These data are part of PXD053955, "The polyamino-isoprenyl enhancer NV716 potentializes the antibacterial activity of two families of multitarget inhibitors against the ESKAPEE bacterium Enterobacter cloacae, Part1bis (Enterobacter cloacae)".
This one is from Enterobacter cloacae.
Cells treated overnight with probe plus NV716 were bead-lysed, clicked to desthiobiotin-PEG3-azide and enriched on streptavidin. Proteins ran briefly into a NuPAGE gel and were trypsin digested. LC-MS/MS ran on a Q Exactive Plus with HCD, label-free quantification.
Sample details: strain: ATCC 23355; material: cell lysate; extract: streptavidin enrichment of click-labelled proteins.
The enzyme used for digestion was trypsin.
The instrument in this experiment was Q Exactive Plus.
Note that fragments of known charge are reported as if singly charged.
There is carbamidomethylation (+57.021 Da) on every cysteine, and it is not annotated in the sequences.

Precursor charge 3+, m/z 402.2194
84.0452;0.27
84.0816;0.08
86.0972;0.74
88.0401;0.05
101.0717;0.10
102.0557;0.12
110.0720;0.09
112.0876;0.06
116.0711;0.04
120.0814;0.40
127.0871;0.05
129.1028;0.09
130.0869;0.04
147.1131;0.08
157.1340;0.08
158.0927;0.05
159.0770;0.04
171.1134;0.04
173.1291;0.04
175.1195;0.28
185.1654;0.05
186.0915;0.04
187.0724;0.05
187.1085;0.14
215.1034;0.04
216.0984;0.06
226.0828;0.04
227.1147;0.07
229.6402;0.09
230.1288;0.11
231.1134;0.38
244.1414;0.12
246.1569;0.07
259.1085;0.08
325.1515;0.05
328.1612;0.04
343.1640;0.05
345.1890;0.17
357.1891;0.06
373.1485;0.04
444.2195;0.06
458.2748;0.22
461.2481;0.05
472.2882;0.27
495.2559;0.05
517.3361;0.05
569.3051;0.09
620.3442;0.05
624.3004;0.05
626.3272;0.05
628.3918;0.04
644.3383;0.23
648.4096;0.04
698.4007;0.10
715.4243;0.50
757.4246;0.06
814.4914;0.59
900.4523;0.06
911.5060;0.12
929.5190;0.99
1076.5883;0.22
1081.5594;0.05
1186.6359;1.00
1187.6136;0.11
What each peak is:
m/z 175.1195: y1 +R
m/z 472.2882: y4 +PSL
m/z 628.3918: y5 +R
m/z 715.4243: y6 +S
m/z 814.4914: y7 +V
m/z 929.5190: y8 +D
m/z 1076.5883: y9 +F
m/z 158.0927: y1-NH3
m/z 698.4007: y6-NH3
m/z 911.5060: y8-H2O
m/z 259.1085: b2-NH3
m/z 373.1485: b3-H2O
m/z 101.0717: a1
m/z 187.1085: int. VS
m/z 215.1034: int. DV
m/z 244.1414: int. SR
m/z 84.0452: immonium Q-NH3
m/z 86.0972: immonium L/I
m/z 88.0401: immonium D
m/z 112.0876: immonium R-NH3
m/z 120.0814: immonium F
Likeliest peptide: QFDVSRPSLR
Confidence: 99%
Close rivals: n/a
Mods: none | Precursor mass error: +0.3 ppm | Intensity explained: 54% | Bonds covered: 7 of 9 | Measured neutral mass: 1203.636 Da | Residues whose order the peaks leave open: P7-L9